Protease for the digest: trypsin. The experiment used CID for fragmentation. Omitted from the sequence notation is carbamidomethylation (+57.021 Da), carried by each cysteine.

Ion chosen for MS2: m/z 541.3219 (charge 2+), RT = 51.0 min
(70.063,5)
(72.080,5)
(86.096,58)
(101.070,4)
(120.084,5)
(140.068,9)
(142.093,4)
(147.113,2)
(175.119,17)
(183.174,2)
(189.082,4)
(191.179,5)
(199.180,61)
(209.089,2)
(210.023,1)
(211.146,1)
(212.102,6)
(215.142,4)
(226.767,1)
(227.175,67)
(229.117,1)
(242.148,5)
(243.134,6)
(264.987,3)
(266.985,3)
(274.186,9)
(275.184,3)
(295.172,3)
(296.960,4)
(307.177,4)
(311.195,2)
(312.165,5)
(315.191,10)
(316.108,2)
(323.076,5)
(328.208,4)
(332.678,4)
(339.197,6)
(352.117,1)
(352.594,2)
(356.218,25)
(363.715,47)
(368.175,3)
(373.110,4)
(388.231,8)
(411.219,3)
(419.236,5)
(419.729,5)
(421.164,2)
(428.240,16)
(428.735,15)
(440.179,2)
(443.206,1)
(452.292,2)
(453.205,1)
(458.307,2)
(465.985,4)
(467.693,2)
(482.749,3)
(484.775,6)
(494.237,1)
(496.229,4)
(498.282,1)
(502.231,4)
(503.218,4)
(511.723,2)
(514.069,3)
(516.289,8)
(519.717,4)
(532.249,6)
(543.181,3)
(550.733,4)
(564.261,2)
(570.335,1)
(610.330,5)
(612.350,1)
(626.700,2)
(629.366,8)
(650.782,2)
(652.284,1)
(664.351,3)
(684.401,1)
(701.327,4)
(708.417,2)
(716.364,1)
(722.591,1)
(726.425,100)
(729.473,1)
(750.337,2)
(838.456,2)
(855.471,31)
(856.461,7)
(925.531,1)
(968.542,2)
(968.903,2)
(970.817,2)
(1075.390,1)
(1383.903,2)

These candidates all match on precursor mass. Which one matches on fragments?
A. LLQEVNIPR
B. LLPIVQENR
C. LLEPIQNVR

(C)

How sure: 99%
What each peak is: 70.063: imm P, 72.080: imm V, 86.096: imm L/I, 101.070: imm Q, 175.119: y_1, 199.180: a_2, 211.146: internal-PI, 227.175: b_2, 242.148: internal-IQ, 243.134: internal-LE, 274.186: y_2, 315.191: y_5++, 356.218: b_3, 363.715: y_6++, 388.231: y_3, 419.236: y_7-H2O++, 419.729: y_7-NH3++, 428.240: y_7++, 484.775: y_8++, 498.282: y_4-H2O, 516.289: y_4, 612.350: y_5-NH3, 629.366: y_5, 726.425: y_6, 838.456: y_7-NH3, 855.471: y_7, 968.542: y_8